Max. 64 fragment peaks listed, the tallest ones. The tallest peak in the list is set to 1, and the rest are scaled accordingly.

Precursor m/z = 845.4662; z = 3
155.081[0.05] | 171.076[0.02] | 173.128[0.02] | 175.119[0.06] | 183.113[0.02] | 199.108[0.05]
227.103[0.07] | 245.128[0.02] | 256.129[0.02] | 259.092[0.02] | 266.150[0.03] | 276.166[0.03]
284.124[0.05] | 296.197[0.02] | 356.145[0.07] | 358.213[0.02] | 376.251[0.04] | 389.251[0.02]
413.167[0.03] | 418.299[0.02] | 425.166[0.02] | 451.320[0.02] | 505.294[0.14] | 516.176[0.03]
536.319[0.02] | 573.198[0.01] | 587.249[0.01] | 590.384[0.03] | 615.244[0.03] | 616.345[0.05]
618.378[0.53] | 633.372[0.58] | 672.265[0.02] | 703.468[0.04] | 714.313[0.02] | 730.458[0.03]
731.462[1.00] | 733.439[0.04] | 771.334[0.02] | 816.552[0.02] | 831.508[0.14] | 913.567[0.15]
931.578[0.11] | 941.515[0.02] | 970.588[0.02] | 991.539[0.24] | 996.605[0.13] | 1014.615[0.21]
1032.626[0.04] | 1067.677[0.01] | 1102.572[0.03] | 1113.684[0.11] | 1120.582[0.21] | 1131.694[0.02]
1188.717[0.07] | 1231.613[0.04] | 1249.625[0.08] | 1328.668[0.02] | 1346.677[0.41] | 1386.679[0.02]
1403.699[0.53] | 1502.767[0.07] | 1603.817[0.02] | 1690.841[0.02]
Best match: (+304.21)-AELLISTVGPEEC(+57.02)VVPFLTR [99%]
Molecular formula: C108[13C]7H189N25[15N]2O34S | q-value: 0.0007 | Neutral mass: 2533.377 Da
Fragment assignments: y1 (175.119) | y2 (276.166) | y3 (389.251) | y4 (536.319) | y5 (633.372) | y7 (831.508) | y8 (991.539) | y9 (1120.582) | y10 (1249.625) | y11 (1346.677) | y12 (1403.699) | y13 (1502.767) | y14 (1603.817) | y15 (1690.841) | b1 (376.251) | b2 (505.294) | b3 (618.378) | b4 (731.462) | b6 (931.578) | b7 (1032.626) | b8 (1131.694) | b9 (1188.717) | y5-NH3 (616.345) | y6-NH3++ (358.213) | y9-H2O (1102.572) | y10-H2O (1231.613) | y11-H2O (1328.668) | y12-NH3 (1386.679) | b6-H2O (913.567) | b7-H2O (1014.615) | b8-H2O (1113.684) | a3 (590.384) | a4 (703.468) | int. GP (155.081) | int. PE-CO (199.108) | int. PE (227.103) | int. PF (245.128) | int. EE (259.092) | int. GPE (284.124) | int. VVP (296.197) | int. PEE (356.145) | int. GPEE (413.167) | int. PEEC(+57.02) (516.176) | int. PEEC(+57.02)V (615.244) | int. PEEC(+57.02)VV (714.313)

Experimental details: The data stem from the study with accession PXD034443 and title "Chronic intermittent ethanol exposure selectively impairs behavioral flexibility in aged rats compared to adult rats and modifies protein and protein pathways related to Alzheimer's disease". The sample was prepared from Rattus norvegicus. Recorded for this sample: material: hippocampus; time: aged (70 weeks old at start); tmt mix: ethanol gavage and water gavage rats; fraction: 6. Enzymatic digestion was performed using trypsin. These spectra were measured on Q Exactive HF.